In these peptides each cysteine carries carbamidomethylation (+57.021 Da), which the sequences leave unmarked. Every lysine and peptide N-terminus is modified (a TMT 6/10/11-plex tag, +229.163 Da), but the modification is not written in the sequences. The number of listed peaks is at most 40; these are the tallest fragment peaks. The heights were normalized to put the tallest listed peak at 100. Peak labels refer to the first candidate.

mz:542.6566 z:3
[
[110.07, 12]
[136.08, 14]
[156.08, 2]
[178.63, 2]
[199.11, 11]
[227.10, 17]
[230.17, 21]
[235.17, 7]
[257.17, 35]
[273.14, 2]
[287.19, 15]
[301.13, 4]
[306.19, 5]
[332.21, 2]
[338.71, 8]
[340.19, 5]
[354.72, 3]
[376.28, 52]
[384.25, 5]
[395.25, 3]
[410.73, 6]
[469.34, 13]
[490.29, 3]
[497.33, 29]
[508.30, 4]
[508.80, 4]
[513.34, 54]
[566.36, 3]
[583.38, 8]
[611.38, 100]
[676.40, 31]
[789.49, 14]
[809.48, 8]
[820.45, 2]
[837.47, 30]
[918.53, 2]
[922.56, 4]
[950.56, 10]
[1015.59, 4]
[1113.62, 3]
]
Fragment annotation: 110.07 -> imm. H | 136.08 -> imm. Y | 199.11 -> PE-CO internal | 227.10 -> PE internal | 230.17 -> tag ion | 257.17 -> y2++ | 273.14 -> YH-CO internal | 287.19 -> b1 | 301.13 -> YH internal | 338.71 -> y3++ | 340.19 -> PEL internal | 376.28 -> y1 | 384.25 -> b2 | 395.25 -> y4++ | 469.34 -> a3 | 497.33 -> b3 | 508.30 -> y6++ | 508.80 -> y6++ isotope | 513.34 -> y2 | 583.38 -> a4 | 611.38 -> b4 | 676.40 -> y3 | 789.49 -> y4 | 809.48 -> a6 | 820.45 -> b6-NH3 | 837.47 -> b6 | 918.53 -> y5 | 922.56 -> a7 | 950.56 -> b7 | 1015.59 -> y6 | 1113.62 -> b8
ID: GPINPELYHK, probability 99%
Mods: only the fixed ones | Molecular formula: C70[13C]8H122N16[15N]2O19 | Theoretical neutral mass: 1624.9343 Da | Intensity explained: 94% | Bonds covered: 9 of 9 | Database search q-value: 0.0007 | Protein match: Citrate synthase (Dhaf_0903, B8FY79) | Position in protein: 25-34 | Organism: Desulfitobacterium hafniense | Measured neutral mass: 1624.948 Da

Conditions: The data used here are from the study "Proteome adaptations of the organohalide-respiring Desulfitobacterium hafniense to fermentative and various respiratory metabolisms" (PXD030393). The sample material stems from Desulfitobacterium hafniense DCB-2. The sample: strain: DCB-2; material: cells; extract: OFF-Gel peptide fraction; fraction: 10. For digestion, trypsin was used. MS2 spectra: HCD, acquired on Orbitrap Fusion Lumos.